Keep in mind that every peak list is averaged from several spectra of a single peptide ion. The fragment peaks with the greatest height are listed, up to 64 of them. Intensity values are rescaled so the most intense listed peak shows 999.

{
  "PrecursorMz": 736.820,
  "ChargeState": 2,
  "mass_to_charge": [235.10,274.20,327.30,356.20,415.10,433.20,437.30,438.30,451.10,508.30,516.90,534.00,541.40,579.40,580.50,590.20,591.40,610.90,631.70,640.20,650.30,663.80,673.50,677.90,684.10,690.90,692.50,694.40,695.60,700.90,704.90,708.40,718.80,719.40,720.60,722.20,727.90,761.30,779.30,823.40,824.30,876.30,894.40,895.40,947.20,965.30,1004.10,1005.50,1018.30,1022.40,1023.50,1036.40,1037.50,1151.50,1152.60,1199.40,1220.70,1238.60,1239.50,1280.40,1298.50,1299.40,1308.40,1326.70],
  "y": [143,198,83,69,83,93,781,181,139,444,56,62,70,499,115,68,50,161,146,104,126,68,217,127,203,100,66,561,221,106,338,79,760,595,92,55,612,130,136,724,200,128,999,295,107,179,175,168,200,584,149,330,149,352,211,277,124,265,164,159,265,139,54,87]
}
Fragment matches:
- y8, 894.40
- y3, 437.30
- y7, 823.40
- parent-H2O²⁺, 727.90
- y9, 1022.40
- y6, 694.40
- y5, 579.40
- y4, 508.30
- y10, 1151.50
- b10, 1036.40
- y8 M+1, 895.40
- b11, 1199.40
- y11, 1238.60
- b12, 1298.50
- y6 M+1, 695.60
- y10 M+1, 1152.60
- y7 M+1, 824.30
- b10-H2O, 1018.30
- y2, 274.20
- y3 M+1, 438.30
- b9, 965.30
- y9-NH3, 1005.50
- y11 M+1, 1239.50
- y11-H2O²⁺, 610.90
- y9 M+1, 1023.50
- b10 M+1, 1037.50
- b2, 235.10
- b4, 451.10
- b12 M+1, 1299.40
- b7, 779.30
- b7-H2O, 761.30
- b8-H2O, 876.30
- b6, 650.30
- y5 M+1, 580.50
- b4-H2O, 433.20
- y12²⁺, 663.80
Match: M[+15.9949]SSEQAEDAAYVR (99%)
Modifications: oxidation on M1; Calculated monoisotopic mass: 1471.6249 Da; Share of listed intensity explained: 71%; Bonds covered: 12 of 12; Source protein: Probable cation-transporting ATPase C1672.11c (SPCC1672.11c, O74431); Residues: 710-722; Taxon: Schizosaccharomyces pombe; Order not fixed by the main ion series: none

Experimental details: Sample from Schizosaccharomyces pombe. Spectra were acquired by CID fragmentation. Fragment masses are of low resolution, good to about 0.5 m/z.